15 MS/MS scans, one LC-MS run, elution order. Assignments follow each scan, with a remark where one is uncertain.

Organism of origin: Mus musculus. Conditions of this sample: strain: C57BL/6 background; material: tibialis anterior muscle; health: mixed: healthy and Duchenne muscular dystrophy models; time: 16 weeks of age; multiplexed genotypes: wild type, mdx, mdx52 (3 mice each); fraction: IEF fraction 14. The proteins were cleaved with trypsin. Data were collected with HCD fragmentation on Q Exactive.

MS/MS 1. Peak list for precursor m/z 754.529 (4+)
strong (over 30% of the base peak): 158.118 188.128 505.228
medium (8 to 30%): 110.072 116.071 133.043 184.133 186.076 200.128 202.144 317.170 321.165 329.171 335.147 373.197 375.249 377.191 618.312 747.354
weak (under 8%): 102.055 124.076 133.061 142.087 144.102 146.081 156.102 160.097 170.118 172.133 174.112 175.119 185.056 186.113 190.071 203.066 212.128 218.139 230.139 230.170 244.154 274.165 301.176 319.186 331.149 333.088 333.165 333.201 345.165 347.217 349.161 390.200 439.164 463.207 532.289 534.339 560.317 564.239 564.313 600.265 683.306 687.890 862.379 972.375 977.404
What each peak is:
- 505.228: b2
- 618.312: b3
- 747.354: b4
- 335.147: y2
- 110.072: imm(H)
- 133.043: imm(C(cam))
- 175.119: y1
- 977.404: b6
- 102.055: imm(E)
- 463.207: y3
- 390.200: b1
- 862.379: b5
- 600.265: y4
- 683.306: y5-CH4SO
- 972.375: y7-CH4SO
- 230.170: tag ion
- 333.088: int DC(cam)G
First choice: (tmt)-C(cam)DLEDDC(cam)GDNSDESHC(cam)EM(ox)HQC(cam)R picked at isotope +1
Chance of being right: 0.85
Competing matches: none of these, probability 0.15
Calculated monoisotopic mass: 3013.0840 Da
Backbone bonds with an ion: 10 of 21
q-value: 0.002
Protein match: Sortilin-related receptor (Sorl1, O88307)

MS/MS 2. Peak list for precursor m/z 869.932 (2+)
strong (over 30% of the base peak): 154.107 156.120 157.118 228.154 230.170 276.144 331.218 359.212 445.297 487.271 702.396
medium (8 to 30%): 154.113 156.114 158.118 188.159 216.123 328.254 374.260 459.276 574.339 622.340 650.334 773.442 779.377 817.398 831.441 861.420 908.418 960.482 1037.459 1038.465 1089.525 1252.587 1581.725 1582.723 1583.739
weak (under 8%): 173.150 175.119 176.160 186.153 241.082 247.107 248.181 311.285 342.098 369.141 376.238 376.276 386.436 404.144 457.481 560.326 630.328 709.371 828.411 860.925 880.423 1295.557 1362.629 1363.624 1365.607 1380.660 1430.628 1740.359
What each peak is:
- 230.170: tag ion
- 359.212: b1
- 487.271: b2
- 445.297: y2
- 331.218: a1
- 702.396: y4
- 960.482: y6
- 650.334: b3
- 908.418: b5
- 622.340: a3
- 831.441: y5
- 459.276: a2
- 1089.525: y7
- 861.420: prec-NH3(2+)
- 779.377: b4
- 574.339: y3
- 1252.587: y8
- 1038.465: b6+i
- 1037.459: b6
- 376.276: y1
- 860.925: prec-H2O(2+)
- 880.423: a5
- 1363.624: y9-NH3
- 1362.629: y9-H2O
First choice: (tmt)-EQYEEEQES(-h2o)K(tmt)
Chance of being right: 0.90
Calculated monoisotopic mass: 1737.8463 Da
Backbone bonds with an ion: 9 of 9
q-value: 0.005
Protein match: Myosin-2 (Myh2, G3UW82)

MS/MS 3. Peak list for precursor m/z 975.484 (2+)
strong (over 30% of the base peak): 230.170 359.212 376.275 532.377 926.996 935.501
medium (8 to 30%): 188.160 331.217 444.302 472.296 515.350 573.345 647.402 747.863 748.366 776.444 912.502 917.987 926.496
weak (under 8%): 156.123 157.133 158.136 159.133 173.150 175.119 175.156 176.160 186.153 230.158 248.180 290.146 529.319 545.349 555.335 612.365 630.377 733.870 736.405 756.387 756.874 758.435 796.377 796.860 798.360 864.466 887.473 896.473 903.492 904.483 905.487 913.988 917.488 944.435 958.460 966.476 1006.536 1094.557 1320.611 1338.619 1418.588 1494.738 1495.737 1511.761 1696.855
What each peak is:
- 230.170: tag ion
- 359.212: b1
- 532.377: y2
- 926.996: prec-H3PO4(2+)+i
- 376.275: y1
- 331.217: a1
- 926.496: prec-H3PO4(2+)
- 472.296: b2
- 573.345: b3
- 647.402: y3
- 515.350: y2-NH3
- 444.302: a2
- 776.444: y4
- 905.487: y5
- 555.335: b3-H2O
- 966.476: prec-H2O(2+)
- 1006.536: y6
- 545.349: a3
- 796.377: y10(2+)
- 1418.588: b9
- 758.435: y4-H2O
- 887.473: y5-H2O
- 798.360: b4-H2O
- 630.377: y3-NH3
- 944.435: b5
First choice: (tmt)-ELTY(ph)QTEEDRK(tmt)
Chance of being right: 0.95
Calculated monoisotopic mass: 1948.9549 Da
Backbone bonds with an ion: 9 of 10
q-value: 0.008

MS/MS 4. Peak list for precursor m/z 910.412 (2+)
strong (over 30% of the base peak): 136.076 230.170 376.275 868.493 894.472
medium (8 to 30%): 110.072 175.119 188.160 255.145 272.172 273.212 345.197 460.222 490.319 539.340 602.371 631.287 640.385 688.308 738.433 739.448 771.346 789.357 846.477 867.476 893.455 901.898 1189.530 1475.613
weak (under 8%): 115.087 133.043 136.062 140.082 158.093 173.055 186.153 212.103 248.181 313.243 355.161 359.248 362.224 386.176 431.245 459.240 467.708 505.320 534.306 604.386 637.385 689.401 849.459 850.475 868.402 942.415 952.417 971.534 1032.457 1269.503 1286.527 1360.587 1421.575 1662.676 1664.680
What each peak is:
- 230.170: tag ion
- 136.076: imm(Y)
- 631.287: b4
- 345.197: b1
- 255.145: y2-NH3
- 272.172: y2
- 1189.530: y10
- 175.119: y1
- 460.222: b2
- 789.357: b6
- 771.346: b6-H2O
- 688.308: b5
- 901.898: prec-NH3(2+)
- 1475.613: y13
- 1360.587: y12
- 158.093: y1-NH3
- 952.417: b7
- 534.306: y4
- 133.043: imm(C(cam))
- 1269.503: b10-NH3
- 868.402: y7
- 1286.527: b10
First choice: (tmt)-DN(deam)GNGTYSC(cam)SYVPR
Chance of being right: 0.90
Competing matches: (tmt)-DNGN(deam)GTYSC(cam)SYVPR, probability 0.10
Calculated monoisotopic mass: 1818.8046 Da
Backbone bonds with an ion: 9 of 13
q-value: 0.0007
Protein match: Filamin-A (Flna, Q8BTM8)

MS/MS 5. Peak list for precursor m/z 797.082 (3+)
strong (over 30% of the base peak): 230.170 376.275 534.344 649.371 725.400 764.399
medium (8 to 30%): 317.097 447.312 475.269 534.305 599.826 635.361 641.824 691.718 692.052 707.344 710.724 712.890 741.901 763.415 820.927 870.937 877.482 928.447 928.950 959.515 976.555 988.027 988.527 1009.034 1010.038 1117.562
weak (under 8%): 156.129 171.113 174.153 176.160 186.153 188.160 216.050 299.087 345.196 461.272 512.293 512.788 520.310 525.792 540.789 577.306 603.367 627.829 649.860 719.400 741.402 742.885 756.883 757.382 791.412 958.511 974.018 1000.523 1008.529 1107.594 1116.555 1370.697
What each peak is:
- 534.344: y3
- 230.170: tag ion
- 649.371: y4
- 376.275: y1
- 764.399: y5
- 877.482: y6
- 447.312: y2
- 928.950: b13(2+)+i
- 928.447: b13(2+)
- 870.937: b12(2+)
- 641.824: b8(2+)
- 959.515: y7-NH3
- 976.555: y7
- 707.344: b9(2+)
- 1107.594: y8
- 757.382: b10(2+)+i
- 756.883: b10(2+)
- 512.788: b6(2+)
- 577.306: b7(2+)
- 791.412: prec-NH3(3+)
- 345.196: b1
First choice: (tmt)-DTPPK(succ)REEMVLDDSAK(tmt)
Chance of being right: 0.80
Competing matches: none of these, probability 0.20

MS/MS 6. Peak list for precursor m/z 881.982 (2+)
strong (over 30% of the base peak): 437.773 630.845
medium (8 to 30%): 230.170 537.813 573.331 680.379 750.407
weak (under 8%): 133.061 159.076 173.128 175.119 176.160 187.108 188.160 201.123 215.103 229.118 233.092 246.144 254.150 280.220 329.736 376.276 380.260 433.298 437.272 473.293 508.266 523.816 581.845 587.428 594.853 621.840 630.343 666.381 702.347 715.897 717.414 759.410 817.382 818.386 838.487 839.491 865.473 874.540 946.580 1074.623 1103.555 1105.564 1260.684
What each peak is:
- 630.845: b8(2+)
- 537.813: b6(2+)
- 680.379: b9(2+)
- 230.170: tag ion
- 573.331: b7(2+)
- 750.407: b11-H2O(2+)
- 133.061: y1
- 715.897: b10(2+)
- 173.128: int SL-CO
- 874.540: b4
- 1260.684: b8
- 621.840: b8-H2O(2+)
- 818.386: y8
- 246.144: y2
- 1074.623: b6
- 587.428: b1
- 201.123: int SL
- 229.118: y2-NH3
- 187.108: int DV-CO
- 759.410: b11(2+)
- 159.076: int AS
- 215.103: int DV
First choice: (tmt)-K(tmt)ATDAEADVASLN
Chance of being right: 0.99
Calculated monoisotopic mass: 1761.9514 Da
Backbone bonds with an ion: 10 of 12
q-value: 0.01
Termini: one end was not made by the enzyme

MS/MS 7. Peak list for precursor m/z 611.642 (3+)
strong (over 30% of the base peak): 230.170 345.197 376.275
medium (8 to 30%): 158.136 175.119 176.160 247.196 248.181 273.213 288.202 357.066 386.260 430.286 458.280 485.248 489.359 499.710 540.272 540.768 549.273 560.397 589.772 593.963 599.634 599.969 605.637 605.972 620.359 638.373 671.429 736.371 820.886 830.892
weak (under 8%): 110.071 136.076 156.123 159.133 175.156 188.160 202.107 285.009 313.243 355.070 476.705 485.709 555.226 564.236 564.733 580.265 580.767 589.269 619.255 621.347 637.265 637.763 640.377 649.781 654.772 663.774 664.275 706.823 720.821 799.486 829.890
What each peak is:
- 230.170: tag ion
- 376.275: y1
- 345.197: b1
- 736.371: b4
- 605.972: prec-NH3(3+)
- 458.280: b2
- 540.768: y8-NH3(2+)
- 560.397: y3
- 489.359: y2
- 549.273: y8(2+)
- 605.637: prec-H2O(3+)
- 430.286: a2
- 485.248: y7(2+)
- 671.429: y4-NH3
- 540.272: y8-H2O(2+)
- 621.347: b3
- 136.076: imm(Y)
First choice: (tmt)-DIYDQGGEQAIK(tmt) + a calcium ion in place of two protons (+37.947 Da) (site open)
Chance of being right: 0.90
Protein match: DnaJ homolog subfamily A member 4 (Dnaja4, Q9JMC3)

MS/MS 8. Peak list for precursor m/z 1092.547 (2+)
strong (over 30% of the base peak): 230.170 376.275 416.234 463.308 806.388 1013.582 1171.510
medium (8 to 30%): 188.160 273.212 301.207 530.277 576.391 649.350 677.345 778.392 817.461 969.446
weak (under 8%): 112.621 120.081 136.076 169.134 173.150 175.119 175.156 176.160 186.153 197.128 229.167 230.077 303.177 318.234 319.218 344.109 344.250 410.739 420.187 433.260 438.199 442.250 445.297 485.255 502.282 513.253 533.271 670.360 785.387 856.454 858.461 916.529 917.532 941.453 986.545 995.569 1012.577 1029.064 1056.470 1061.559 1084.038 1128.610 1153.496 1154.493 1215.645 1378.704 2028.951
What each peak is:
- 230.170: tag ion
- 1013.582: y8
- 416.234: b2
- 463.308: y2
- 806.388: b5
- 1171.510: b8
- 376.275: y1
- 530.277: b3
- 649.350: a4
- 301.207: b1
- 677.345: b4
- 273.212: a1
- 817.461: y6
- 778.392: a5
- 969.446: b6
- 576.391: y3
- 941.453: a6
- 995.569: y8-H2O
- 502.282: a3
- 1154.493: b8-NH3
- 1084.038: prec-NH3(2+)
- 1215.645: y10
- 1378.704: y11
- 169.134: int PV-CO
- 1128.610: y9
- 513.253: b3-NH3
- 1153.496: b8-H2O
- 445.297: y2-H2O
- 136.076: imm(Y)
- 120.081: imm(F)
- 917.532: y7+i
- 197.128: int PV
- 916.529: y7
- 438.199: int PVD(-h2o)GS
- 230.077: int DN
First choice: (tmt)-ADNFEYSDPVD(-h2o)GSISK(tmt)
Chance of being right: 0.65
Competing matches: (tmt)-ADNFEYSDPVDGS(-h2o)ISK(tmt), probability 0.20
Protein match: Phosphoglucomutase-1 (Pgm1, Q9D0F9)

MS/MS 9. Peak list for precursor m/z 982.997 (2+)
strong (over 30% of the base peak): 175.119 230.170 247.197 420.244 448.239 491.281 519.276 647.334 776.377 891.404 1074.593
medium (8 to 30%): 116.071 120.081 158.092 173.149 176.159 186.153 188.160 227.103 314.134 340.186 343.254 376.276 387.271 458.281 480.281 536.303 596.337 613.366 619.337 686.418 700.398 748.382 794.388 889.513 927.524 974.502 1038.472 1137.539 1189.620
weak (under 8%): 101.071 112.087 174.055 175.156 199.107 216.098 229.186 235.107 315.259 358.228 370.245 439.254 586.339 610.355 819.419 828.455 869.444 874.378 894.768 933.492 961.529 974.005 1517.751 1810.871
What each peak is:
- 230.170: tag ion
- 1074.593: y9
- 891.404: b5
- 448.239: b1
- 175.119: y1
- 647.334: b3
- 776.377: b4
- 491.281: a2
- 420.244: a1
- 519.276: b2
- 227.103: int PE
- 1038.472: b6
- 340.186: int PEL
- 387.271: y3
- 613.366: y5
- 158.092: y1-NH3
- 619.337: a3
- 1189.620: y10
- 748.382: a4
- 700.398: y6
- 314.134: int SPE
- 596.337: y5-NH3
- 120.081: imm(F)
- 1137.539: b7
- 927.524: y8
- 439.254: int PELV
- 199.107: int PE-CO
- 1517.751: y13
- 112.087: imm(R-NH3)
- 828.455: y7
- 216.098: int QS
- 874.378: b5-NH3
- 101.071: imm(Q)
- 370.245: y3-NH3
First choice: (tmt)-W(diox)AQEDFVQSPELVR
Chance of being right: 0.90
Calculated monoisotopic mass: 1963.9842 Da
Backbone bonds with an ion: 11 of 13
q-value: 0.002
Protein match: Ryanodine receptor 1 (Ryr1, E9PZQ0)

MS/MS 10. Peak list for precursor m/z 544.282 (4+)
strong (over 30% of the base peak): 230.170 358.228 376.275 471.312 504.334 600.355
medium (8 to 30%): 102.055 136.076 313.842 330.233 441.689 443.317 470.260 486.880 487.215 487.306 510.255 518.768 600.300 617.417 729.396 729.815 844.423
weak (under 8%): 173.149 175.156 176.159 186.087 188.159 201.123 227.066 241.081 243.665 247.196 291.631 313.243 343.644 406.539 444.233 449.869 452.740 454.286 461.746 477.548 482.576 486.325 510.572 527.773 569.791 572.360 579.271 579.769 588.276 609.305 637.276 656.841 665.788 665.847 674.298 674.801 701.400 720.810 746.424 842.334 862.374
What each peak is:
- 230.170: tag ion
- 358.228: b1
- 376.275: y1
- 471.312: b2
- 600.355: b3
- 504.334: y2
- 102.055: imm(E)
- 136.076: imm(Y)
- 844.423: b5
- 487.306: y2-NH3
- 330.233: a1
- 600.300: y8-H2O(2+)
- 617.417: y3
- 443.317: a2
- 518.768: y7-H2O(2+)
- 729.396: b4
- 609.305: y8(2+)
- 527.773: y7(2+)
- 572.360: a3
- 486.325: y2-H2O
- 665.847: y9(2+)
- 656.841: y9-H2O(2+)
- 701.400: a4
- 454.286: b2-NH3
- 186.087: int GQ
First choice: (tmt)-QLEEDLYDGQVLQK(tmt) with a calcium ion in place of two protons (+37.947 Da); the site is not settled
Chance of being right: 0.90
Protein match: Beta-parvin (Parvb, Q9ES46)

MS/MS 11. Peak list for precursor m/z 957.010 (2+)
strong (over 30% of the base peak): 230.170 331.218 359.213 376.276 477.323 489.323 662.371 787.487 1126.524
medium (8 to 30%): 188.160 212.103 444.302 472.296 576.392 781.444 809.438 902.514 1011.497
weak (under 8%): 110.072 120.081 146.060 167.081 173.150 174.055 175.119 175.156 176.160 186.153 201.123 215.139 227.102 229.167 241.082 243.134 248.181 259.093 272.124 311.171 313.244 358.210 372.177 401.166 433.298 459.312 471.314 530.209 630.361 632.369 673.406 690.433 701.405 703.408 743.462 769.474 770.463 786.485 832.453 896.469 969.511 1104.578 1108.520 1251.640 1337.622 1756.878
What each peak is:
- 230.170: tag ion
- 787.487: y5
- 359.213: b1
- 662.371: b3
- 376.276: y1
- 477.323: y2
- 331.218: a1
- 1126.524: b7
- 472.296: b2
- 1011.497: b6
- 576.392: y3
- 444.302: a2
- 809.438: b4
- 212.103: int PN
- 781.444: a4
- 902.514: y6
- 896.469: b5
- 690.433: y4
- 1108.520: b7-H2O
- 120.081: imm(F)
- 1104.578: y8
- 311.171: int PNV
- 770.463: y5-NH3
- 673.406: y4-NH3
- 769.474: y5-H2O
- 201.123: int VT
- 459.312: y2-H2O
- 1337.622: b9
- 1251.640: y9
First choice: (tmt)-ELW(kyn)FSDDPNVTK(tmt)
Chance of being right: 0.90
Calculated monoisotopic mass: 1911.9984 Da
Backbone bonds with an ion: 11 of 11
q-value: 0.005
Protein match: Apoptosis-inducing factor 1, mitochondrial (Aifm1, Q9Z0X1)

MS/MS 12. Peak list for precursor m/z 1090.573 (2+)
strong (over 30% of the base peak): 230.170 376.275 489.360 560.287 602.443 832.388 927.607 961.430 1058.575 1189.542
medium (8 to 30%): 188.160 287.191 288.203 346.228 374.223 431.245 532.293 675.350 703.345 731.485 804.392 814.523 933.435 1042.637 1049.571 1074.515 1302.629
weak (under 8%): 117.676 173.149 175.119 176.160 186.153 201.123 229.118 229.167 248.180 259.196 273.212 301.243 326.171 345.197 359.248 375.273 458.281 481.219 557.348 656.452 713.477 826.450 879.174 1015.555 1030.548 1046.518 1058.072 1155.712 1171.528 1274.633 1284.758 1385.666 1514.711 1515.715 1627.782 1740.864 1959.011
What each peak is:
- 376.275: y1
- 230.170: tag ion
- 1058.575: prec-CH4SO(2+)
- 1189.542: b9
- 961.430: b7
- 560.287: b4
- 489.360: y2
- 832.388: b6
- 602.443: y3
- 927.607: y6-CH4SO
- 814.523: y5-CH4SO
- 703.345: b5
- 532.293: a4
- 287.191: b1
- 1074.515: b8
- 374.223: b2
- 346.228: a2
- 431.245: b3
- 1042.637: y7-CH4SO
- 933.435: a7
- 804.392: a6
- 1302.629: b10
- 731.485: y4
- 675.350: a5
- 1515.715: b12-CH4SO+i
- 1274.633: a10
- 1046.518: a8
- 713.477: y4-H2O
- 1514.711: b12-CH4SO
- 259.196: a1
- 1155.712: y8-CH4SO
- 201.123: int ID-CO
- 1385.666: b11-CH4SO
- 229.118: int ID
- 1627.782: b13-CH4SO
- 359.248: y1-NH3
- 1171.528: b9-H2O
- 1284.758: y9-CH4SO
- 1740.864: b14-CH4SO
First choice: (tmt)-GSGEE(me)EEIDIM(ox)ELLK(tmt)
Chance of being right: 0.90
Calculated monoisotopic mass: 2179.1336 Da
Backbone bonds with an ion: 14 of 14
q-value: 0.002
Protein match: Titin (Ttn, A2ASS6)

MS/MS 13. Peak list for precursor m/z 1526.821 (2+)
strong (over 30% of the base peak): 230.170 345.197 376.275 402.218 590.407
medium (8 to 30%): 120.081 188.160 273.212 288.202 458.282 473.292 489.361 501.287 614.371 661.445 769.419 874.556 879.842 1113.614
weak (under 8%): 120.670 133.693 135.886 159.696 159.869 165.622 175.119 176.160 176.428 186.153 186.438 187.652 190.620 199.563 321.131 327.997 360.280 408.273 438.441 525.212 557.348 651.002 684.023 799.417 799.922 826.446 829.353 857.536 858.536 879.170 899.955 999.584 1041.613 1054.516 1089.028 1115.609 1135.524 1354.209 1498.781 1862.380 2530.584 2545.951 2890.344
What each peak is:
- 376.275: y1
- 230.170: tag ion
- 345.197: b1
- 590.407: y3
- 402.218: b2
- 874.556: y6
- 489.361: y2
- 473.292: a3
- 661.445: y4
- 501.287: b3
- 614.371: b4
- 120.081: imm(F)
- 1113.614: b8
- 799.922: b12(2+)+i
- 858.536: y6-NH3+i
- 857.536: y6-NH3
- 799.417: b12(2+)
First choice: (tmt)-DGVLLRDDENLQMSFVDNVATLK(tmt) picked at isotope +2
Chance of being right: 0.99
Calculated monoisotopic mass: 3049.6160 Da
Backbone bonds with an ion: 11 of 22
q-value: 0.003
Protein match: Titin (Ttn, A2ASS6)

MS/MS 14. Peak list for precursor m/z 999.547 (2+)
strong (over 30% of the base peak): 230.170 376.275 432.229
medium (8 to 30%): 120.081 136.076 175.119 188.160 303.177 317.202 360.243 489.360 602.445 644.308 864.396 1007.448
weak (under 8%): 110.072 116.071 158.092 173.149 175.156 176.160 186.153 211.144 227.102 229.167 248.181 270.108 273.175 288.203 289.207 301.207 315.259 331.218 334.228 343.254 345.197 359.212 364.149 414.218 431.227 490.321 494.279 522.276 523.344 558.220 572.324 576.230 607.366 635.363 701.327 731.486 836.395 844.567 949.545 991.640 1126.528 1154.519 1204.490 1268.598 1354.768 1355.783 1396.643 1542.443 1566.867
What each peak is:
- 432.229: b2
- 230.170: tag ion
- 376.275: y1
- 644.308: b4
- 489.360: y2
- 317.202: b1
- 602.445: y3
- 120.081: imm(F)
- 864.396: b6
- 1007.448: b7
- 136.076: imm(Y)
- 731.486: y4
- 414.218: b2-H2O
- 836.395: a6
- 1396.643: b10
- 701.327: b5
- 289.207: a1
- 844.567: y5
- 1566.867: y11
- 1154.519: b8
- 270.108: int PDG
- 1354.768: y9
- 576.230: int PDGYE(me)
- 991.640: y6
- 1126.528: a8
- 364.149: int GYE(me)
First choice: (tmt)-SDPDGYE(me)FLEILK(tmt)
Chance of being right: 0.90
Calculated monoisotopic mass: 1997.0763 Da
Backbone bonds with an ion: 11 of 12
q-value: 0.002
Protein match: Calsequestrin-2 (Casq2, O09161)

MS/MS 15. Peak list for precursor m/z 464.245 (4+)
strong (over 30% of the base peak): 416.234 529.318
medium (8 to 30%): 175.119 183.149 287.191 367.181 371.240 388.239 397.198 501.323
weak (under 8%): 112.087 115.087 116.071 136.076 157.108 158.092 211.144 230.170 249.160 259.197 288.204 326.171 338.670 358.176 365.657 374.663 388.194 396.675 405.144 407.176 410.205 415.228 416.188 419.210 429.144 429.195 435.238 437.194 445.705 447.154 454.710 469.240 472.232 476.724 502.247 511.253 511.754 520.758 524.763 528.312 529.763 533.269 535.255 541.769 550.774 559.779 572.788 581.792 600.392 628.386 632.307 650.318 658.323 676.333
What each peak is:
- 416.234: b2
- 529.318: b3
- 388.239: a2
- 501.323: a3
- 175.119: y1
- 183.149: int PL-CO
- 371.240: y3-CH4SO
- 287.191: b1
- 230.170: tag ion
- 628.386: b4
- 288.204: y2
- 158.092: y1-NH3
- 112.087: imm(R-NH3)
- 259.197: a1
- 435.238: y3
- 211.144: int PL
- 600.392: a4
- 326.171: int PLD
- 157.108: y1-H2O
First choice: (tmt)-GELVPLDTVLDM(ox)LR + a calcium ion in place of two protons (+37.947 Da) (site open)
Chance of being right: 0.90
Protein match: Adenylate kinase isoenzyme 1 (Ak1, Q9R0Y5)